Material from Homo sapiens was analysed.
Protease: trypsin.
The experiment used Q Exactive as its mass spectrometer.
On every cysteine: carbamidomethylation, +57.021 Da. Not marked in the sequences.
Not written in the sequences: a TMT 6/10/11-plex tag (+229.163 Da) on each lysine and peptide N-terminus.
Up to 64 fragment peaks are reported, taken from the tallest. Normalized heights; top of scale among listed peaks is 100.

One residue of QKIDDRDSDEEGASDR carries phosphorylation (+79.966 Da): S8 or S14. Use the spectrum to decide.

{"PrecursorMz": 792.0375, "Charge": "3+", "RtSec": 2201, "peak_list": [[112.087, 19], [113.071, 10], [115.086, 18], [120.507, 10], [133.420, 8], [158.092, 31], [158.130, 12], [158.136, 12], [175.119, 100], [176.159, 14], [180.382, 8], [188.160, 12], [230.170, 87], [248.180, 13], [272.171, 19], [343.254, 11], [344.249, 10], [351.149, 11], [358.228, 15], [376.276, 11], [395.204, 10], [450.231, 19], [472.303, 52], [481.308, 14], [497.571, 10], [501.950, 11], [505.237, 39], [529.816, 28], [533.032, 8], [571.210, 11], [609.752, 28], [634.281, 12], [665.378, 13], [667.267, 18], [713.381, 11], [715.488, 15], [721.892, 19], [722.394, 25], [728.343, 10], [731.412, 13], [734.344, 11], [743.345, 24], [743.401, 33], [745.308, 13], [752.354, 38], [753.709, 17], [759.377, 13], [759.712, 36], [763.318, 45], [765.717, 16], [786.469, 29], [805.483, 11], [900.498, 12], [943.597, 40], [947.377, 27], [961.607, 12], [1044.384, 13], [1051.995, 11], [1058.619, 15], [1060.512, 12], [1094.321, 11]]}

S8 is the site: QKIDDRDS(ph)DEEGASDR. The ions y5 at 505.237, y6 at 634.281 and y7 at 763.318 fit S8 and not S14.

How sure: almost certain
Annotation:
ion	m/z
imm R-NH3	112.09
y1-NH3	158.09
y1	175.12
whole tag	230.17
b1	358.23
b4^2	472.30
y5	505.24
b5^2	529.82
y11-H3PO4^2	609.75
y6	634.28
b7^2	665.38
y12-H3PO4^2	667.27
b2	715.49
y7-H2O	745.31
precursor-H3PO4^3	759.38
y7	763.32
b4	943.60
y9-H3PO4	947.38
b5	1058.62